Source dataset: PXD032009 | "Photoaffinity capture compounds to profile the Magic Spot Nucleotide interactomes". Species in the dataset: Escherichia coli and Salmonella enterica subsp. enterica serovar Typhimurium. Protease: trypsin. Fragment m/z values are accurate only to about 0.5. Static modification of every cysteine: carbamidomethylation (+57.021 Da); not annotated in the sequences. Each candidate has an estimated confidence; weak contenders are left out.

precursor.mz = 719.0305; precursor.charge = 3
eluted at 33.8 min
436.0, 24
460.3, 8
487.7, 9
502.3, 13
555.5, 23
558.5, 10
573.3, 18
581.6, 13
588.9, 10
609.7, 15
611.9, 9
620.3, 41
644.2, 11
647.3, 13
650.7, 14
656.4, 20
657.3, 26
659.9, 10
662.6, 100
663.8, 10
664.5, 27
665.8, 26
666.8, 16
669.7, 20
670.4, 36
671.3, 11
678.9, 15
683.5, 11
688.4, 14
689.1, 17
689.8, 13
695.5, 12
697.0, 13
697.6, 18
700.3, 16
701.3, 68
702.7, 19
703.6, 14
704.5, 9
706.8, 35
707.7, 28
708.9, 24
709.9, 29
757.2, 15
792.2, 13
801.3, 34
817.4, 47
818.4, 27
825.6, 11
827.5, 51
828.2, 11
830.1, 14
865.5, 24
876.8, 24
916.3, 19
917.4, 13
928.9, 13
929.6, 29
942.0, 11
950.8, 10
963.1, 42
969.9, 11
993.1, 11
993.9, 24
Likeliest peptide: AVQQQAQAREEVEDAVEVR - confident
Modified residues: none; Calculated monoisotopic mass: 2154.0665 Da; Mass error: +1.5 ppm; Share of listed intensity explained: 35%; Bond coverage: 10 of 18; Protein match: Flagellar M-ring protein (fliF, P25798); Location: 485-503; Measured neutral mass: 2154.070 Da
Ion assignments: 662.6 = y17^3 | 701.3 = y12^2 | 827.5 = b15^2 | 817.4 = y7 | 620.3 = b11^2 | 801.3 = y14^2 | 818.4 = y7 isotope | 665.8 = y11^2 | 573.3 = y5 | 688.4 = y6 | 502.3 = y4 | 928.9 = y16^2 | 993.1 = y17^2